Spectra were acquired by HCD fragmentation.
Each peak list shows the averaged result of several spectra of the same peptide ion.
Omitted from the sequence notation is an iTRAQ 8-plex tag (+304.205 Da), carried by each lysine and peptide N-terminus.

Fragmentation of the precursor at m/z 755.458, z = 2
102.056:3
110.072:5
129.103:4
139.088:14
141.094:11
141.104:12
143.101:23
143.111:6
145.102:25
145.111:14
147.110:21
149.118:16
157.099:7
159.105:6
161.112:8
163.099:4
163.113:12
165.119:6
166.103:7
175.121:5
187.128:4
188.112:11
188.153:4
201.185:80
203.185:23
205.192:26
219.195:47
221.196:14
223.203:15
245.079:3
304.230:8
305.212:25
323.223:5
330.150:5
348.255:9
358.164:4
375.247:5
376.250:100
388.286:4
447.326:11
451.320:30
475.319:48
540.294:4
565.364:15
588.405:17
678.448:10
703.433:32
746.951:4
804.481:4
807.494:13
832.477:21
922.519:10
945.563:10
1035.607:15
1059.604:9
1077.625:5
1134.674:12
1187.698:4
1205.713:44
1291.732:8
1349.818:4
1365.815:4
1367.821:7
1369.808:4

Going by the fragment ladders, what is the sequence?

From precursor m/z 755.458 and charge 2+, the neutral mass comes to 1508.901 Da.

y ladder, read from the C-terminal end, beginning with water plus a proton (19.018):
y1 451.320: +432.302 = K(+304.21)
y2 565.364: +114.044 = N
y3 678.448: +113.084 = L/I
y4 807.494: +129.046 = E
y5 922.519: +115.025 = D
y6 1035.607: +113.088 = L/I
y7 1134.674: +99.067 = V
MH+ exceeds the last y ion by 375.23, corresponding to A with the terminal +304.21

For the b series, read from the N-terminus and start from a proton (1.007):
b1 376.250: +375.243 = A with the terminal +304.21
b2 475.319: +99.069 = V
b3 588.405: +113.086 = L/I
b4 703.433: +115.028 = D
b5 832.477: +129.044 = E
b6 945.563: +113.086 = L/I
b7 1059.604: +114.041 = N
From the last b ion to the whole peptide (MH+ - H2O): 432.29 = K(+304.21)

Assigned peptide AVLDELNK, theoretical mass 1508.902 Da. The masses do not tell L from I, so that choice is not read from the ladders.

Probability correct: 99%
Peak identities: y1 = 451.320 | y2 = 565.364 | y3 = 678.448 | y4 = 807.494 | y5 = 922.519 | y6 = 1035.607 | y7 = 1134.674 | b1 = 376.250 | b2 = 475.319 | b3 = 588.405 | b4 = 703.433 | b5 = 832.477 | b6 = 945.563 | b7 = 1059.604 | a1 = 348.255 | a2 = 447.326 | a5 = 804.481 | prec-NH3 2+ = 746.951 | int. LDE = 358.164 | E immonium = 102.056 | intact tag = 305.212